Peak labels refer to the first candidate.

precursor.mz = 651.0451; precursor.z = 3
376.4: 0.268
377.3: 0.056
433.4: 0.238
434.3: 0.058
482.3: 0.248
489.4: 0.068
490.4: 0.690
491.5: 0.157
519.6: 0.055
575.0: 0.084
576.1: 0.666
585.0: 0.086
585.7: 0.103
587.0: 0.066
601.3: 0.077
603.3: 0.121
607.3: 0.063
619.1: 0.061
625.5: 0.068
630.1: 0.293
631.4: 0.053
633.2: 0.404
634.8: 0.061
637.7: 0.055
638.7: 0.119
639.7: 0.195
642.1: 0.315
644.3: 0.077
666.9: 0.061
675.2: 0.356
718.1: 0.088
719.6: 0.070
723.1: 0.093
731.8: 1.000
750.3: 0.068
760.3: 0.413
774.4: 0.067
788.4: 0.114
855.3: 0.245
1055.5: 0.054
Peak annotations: 376.4: y1 +K(+229.16), 433.4: y2 +G, 490.4: y3 +G, 603.3: y4 +L, 482.3: y7++ +VLF, 607.3: y9++ +HL, 719.6: y11++ +PQ, 855.3: y14++ +DGV, 601.3: b11++, 675.2: b12++ +F, 731.8: b13++ +L, 760.3: b14++ +G, 788.4: b15++ +G, 377.3: y1 13C, 434.3: y2 13C, 491.5: y3 13C
Interpretation: IEDGVPQHLVLFLGGK(+229.16)
ID confidence: 99%
Modified residues: a TMT 6/10/11-plex tag on K16
Intensity explained: 56%
Backbone bonds with an ion: 9 of 15
Protein: Collagen alpha-3(VI) chain (Col6a3, E9PWQ3)
Protein positions: 1533-1548

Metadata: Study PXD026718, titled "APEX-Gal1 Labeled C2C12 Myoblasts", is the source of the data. In terms of species, the sample is from Mus musculus. Experimental condition: strain: C2C12; material: myoblast cells; treatment: APEX-galectin-1 proximity labeling; extract: streptavidin enrichment of biotinylated proteins. Cleaved with trypsin. Mass spectrometer Orbitrap Fusion, fragmentation CID. Fragment m/z values are accurate only to about 0.5.